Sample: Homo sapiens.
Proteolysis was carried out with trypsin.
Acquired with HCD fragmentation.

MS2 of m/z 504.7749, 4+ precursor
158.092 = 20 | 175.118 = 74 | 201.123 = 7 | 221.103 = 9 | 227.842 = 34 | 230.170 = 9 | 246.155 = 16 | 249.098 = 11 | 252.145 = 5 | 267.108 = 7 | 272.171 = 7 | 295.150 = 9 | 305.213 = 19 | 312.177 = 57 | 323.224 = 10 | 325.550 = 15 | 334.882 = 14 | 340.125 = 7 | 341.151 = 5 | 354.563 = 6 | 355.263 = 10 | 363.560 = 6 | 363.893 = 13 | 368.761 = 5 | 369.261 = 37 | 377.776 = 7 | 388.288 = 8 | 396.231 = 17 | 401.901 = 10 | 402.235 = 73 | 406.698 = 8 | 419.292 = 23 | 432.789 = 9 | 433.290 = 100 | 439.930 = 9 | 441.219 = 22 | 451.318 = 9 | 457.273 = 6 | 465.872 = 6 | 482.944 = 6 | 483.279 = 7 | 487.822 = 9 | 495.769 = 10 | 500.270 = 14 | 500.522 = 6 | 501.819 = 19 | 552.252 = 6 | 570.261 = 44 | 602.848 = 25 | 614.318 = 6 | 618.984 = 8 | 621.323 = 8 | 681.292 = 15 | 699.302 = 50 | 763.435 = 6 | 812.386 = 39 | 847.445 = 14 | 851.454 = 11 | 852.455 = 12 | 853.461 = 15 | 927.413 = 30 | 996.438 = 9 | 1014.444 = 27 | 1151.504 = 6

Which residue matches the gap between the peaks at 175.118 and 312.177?
The gap equals 137.059 and corresponds to histidine (H), which has a residue mass of 137.059.

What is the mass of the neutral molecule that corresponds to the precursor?
The calculation (m/z − 1.00728) × 4 returns 2015.070 Da.

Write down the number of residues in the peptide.
11 amino acid residues.

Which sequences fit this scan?
1. [TMTpro]-K[TMTpro]QHSDLEEEHR (very high)

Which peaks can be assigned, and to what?
158.092  y1-NH3
175.118  y1
249.098  int. EH-H2O
267.108  int. EH
295.150  y2-NH3
305.213  whole tag
312.177  y2
334.882  b3³⁺
340.125  int. HSD
341.151  y5-H2O²⁺
363.893  b4³⁺
369.261  b1²⁺
402.235  b5³⁺
406.698  y6²⁺
433.290  b2²⁺
439.930  b6³⁺
441.219  y3
482.944  b7³⁺
483.279  b7³⁺+i
500.270  p-H2O⁴⁺
500.522  p-H2O⁴⁺+i
501.819  b3²⁺
552.252  y4-H2O
570.261  y4
602.848  b5²⁺
681.292  y5-H2O
699.302  y5
812.386  y6
927.413  y7
996.438  y8-H2O
1014.444  y8
1151.504  y9

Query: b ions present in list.
b1, b2, b3, b4, b5, b6 and b7.

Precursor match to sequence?
Error +1.2 ppm vs. calculated m/z 504.7743.

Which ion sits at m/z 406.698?
The ion y6²⁺ accounts for m/z 406.698: the last 6 residues (LEEEHR), charge 2+.